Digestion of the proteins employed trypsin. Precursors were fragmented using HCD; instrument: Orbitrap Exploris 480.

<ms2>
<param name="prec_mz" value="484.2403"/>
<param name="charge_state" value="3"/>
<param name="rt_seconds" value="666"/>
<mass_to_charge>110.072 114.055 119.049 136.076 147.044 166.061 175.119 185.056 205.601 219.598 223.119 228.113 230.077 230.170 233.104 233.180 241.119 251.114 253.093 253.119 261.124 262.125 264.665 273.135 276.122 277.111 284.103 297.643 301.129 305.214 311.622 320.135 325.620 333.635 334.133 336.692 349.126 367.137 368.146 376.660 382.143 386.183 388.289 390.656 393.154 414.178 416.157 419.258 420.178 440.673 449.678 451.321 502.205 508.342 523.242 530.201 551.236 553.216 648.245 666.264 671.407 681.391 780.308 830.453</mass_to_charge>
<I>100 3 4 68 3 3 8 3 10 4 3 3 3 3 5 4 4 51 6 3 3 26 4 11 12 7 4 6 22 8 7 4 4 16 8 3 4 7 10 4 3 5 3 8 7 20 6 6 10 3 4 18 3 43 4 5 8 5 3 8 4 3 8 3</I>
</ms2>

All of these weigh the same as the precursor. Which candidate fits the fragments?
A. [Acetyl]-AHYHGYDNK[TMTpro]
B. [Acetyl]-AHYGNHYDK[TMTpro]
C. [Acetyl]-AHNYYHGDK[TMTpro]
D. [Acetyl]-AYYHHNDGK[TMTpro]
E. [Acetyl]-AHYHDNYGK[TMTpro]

It's E: [Acetyl]-AHYHDNYGK[TMTpro].

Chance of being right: 0.99
Fragment assignments:
mz,ion
110.072,Imm-H
114.055,b1
136.076,Imm-Y
223.119,a2
230.077,internal DN
233.104,b2-H2O
251.114,b2
253.093,internal HD
273.135,internal HY-CO
276.122,b4++
301.129,internal HY
305.214,whole tag
333.635,b5++
367.137,internal HDN
382.143,b6-NH3++
386.183,a3
390.656,b6++
414.178,b3
416.157,internal YHD
451.321,y1
508.342,y2
523.242,a4
530.201,internal YHDN
551.236,b4
553.216,internal HYHD
666.264,b5
671.407,y3
780.308,b6